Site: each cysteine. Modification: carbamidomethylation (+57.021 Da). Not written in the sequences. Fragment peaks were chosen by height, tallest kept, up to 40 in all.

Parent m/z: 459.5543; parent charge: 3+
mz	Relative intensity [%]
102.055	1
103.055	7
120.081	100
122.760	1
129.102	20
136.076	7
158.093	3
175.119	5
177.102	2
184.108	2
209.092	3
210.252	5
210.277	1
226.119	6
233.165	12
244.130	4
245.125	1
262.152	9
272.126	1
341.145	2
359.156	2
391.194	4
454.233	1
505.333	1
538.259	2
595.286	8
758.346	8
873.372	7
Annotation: {"175.119": "y1", "262.152": "y2", "391.194": "y3", "538.259": "y4", "595.286": "y5", "758.346": "y6", "873.372": "y7", "158.093": "y1-NH3", "245.125": "y2-NH3", "244.130": "b4-NH3++", "233.165": "a2", "359.156": "internal-DKD", "102.055": "immonium E", "120.081": "immonium F", "136.076": "immonium Y"}
Peptide call: FIDKDYGFESR
Chance of being right: 99%
Modifications: none; Formula: C63H89N15O20; Monoisotopic mass: 1375.6408 Da; Share of listed intensity explained: 77%; Bonds covered: 7 of 10; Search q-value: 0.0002; Measured neutral mass: 1375.641 Da; Residues the ladder does not order: F1-K4

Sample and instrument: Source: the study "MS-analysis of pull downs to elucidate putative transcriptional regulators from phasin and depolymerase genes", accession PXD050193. The sample was obtained from Cupriavidus necator H16. Recorded for this sample: strain: Re2058/pCB113 (derived from H16); material: promoter pull-down eluate from crude protein extract; medium: mineral salts medium with canola oil and urea; treatment: promoter DNA pull-down. The proteins were cleaved with trypsin. Instrument | Q Exactive HF. Peaks come from MaxQuant's processed lists, in which most multiply charged fragments are given as 1+.